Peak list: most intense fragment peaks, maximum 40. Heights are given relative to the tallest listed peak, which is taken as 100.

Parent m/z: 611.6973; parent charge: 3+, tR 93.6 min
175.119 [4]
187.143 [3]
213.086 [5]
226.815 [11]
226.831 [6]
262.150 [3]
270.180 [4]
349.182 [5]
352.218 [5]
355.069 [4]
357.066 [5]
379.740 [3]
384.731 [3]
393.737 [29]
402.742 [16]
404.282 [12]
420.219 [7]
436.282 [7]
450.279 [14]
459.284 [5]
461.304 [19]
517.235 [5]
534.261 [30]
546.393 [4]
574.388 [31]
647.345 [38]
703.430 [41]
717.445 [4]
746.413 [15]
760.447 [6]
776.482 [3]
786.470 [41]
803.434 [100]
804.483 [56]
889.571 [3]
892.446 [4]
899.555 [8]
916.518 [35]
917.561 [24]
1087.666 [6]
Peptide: [+304.2071]-VGLETLLGVLNASSR (very high, 99%)
Modifications: a TMTpro tag on the N-terminus
Calculated mass: 1832.0692 Da
Explained intensity: 79%
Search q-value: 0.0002
Order not fixed by the main ion series: none
Matched peaks: 175.119 is y1+; 262.150 is y2+; 349.182 is y3+; 420.219 is y4+; 534.261 is y5+; 647.345 is y6+; 746.413 is y7+; 803.434 is y8+; 916.518 is y9+; 404.282 is b1+; 461.304 is b2+; 574.388 is b3+; 703.430 is b4+; 804.483 is b5+; 917.561 is b6+; 1087.666 is b8+; 517.235 is y5-NH3+; 786.470 is b5-H2O+; 899.555 is b6-H2O+; 546.393 is a3+; 776.482 is a5+; 889.571 is a6+; 270.180 is LGV internal

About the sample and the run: Proteolysis: trypsin. Measurements were performed with Orbitrap Fusion Lumos as the instrument.